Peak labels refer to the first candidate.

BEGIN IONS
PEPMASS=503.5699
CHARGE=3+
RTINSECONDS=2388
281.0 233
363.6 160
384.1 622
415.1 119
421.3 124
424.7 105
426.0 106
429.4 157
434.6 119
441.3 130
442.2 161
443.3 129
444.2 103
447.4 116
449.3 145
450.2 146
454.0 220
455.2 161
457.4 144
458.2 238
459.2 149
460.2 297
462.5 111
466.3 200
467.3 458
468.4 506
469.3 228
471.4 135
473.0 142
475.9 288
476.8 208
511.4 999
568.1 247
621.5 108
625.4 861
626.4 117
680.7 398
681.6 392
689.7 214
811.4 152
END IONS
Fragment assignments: {"511.4": "y8²⁺", "625.4": "y10²⁺", "460.2": "y11³⁺ or a4", "689.7": "y11²⁺", "811.4": "y6", "471.4": "b7²⁺"}
Ranking: {"MQDIPIY(+79.97)ANVHK": 0.99}
Elemental formula: C64H102N17O21PS
Precursor mass error: -1.0 ppm
Bonds covered: 5 of 11
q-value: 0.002
From protein: Arf-GAP with Rho-GAP domain, ANK repeat and PH domain-containing protein 2 (ARAP2, Q8WZ64)
Organism: Homo sapiens
Observed mass: 1507.688 Da
Residues the ladder does not order: D3-I4, P5-I6, A8-K12

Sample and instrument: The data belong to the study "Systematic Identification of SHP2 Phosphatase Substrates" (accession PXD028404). The sample under study is from Homo sapiens. Recorded for this sample: strain: HEK293 SHP2 knockout; material: cells; genotype: SHP2 C459S/D425A substrate-trapping mutant; treatment: EGF; extract: global, PT66 phosphotyrosine antibody and PolyMAC enrichment. The proteins were cleaved with trypsin. Acquisition: CID on LTQ Orbitrap Velos. Expect fragment mass errors of up to 0.5 m/z.